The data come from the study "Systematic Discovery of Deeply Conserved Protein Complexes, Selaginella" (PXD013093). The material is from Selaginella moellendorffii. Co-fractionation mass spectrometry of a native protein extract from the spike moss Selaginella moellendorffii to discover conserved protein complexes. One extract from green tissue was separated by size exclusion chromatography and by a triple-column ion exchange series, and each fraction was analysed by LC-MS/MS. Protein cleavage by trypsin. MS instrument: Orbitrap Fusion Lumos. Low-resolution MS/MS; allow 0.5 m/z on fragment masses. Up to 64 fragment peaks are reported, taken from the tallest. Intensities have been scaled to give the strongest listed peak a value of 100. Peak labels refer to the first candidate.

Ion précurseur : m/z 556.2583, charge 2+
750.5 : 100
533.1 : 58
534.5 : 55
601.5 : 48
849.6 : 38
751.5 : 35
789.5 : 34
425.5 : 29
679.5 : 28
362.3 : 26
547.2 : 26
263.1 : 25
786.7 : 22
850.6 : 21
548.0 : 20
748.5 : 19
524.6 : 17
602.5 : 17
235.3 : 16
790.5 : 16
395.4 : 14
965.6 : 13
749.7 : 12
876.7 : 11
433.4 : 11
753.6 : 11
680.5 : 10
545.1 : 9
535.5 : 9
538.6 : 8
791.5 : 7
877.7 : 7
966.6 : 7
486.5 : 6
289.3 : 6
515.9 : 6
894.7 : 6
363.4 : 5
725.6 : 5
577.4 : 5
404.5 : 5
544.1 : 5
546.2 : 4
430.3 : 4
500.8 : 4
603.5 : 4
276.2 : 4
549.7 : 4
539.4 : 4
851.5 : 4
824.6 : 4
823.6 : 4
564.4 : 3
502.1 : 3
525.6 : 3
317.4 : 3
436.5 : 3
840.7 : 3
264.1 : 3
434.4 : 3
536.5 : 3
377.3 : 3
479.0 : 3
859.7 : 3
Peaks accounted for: 235.3 [a2] | 263.1 [b2] | 289.3 [y3] | 362.3 [b3] | 363.4 [b3+i] | 425.5 [y8^2] | 433.4 [b4] | 434.4 [b4+i] | 436.5 [y4] | 564.4 [y5] | 679.5 [y6] | 680.5 [y6+i] | 750.5 [y7] | 751.5 [y7+i] | 823.6 [b7] | 849.6 [y8] | 850.6 [y8+i] | 894.7 [b8] | 965.6 [b9] | 966.6 [b9+i]
Plausible peptides: {"DFVADQM(ox)AAK": "99%"}
PTMs: oxidation on M7
Monoisotopic mass: 1110.5016 Da
Precursor error: +0.4 ppm
Precursor neutral mass: 1110.502 Da
Stretches of unproven order: D1-F2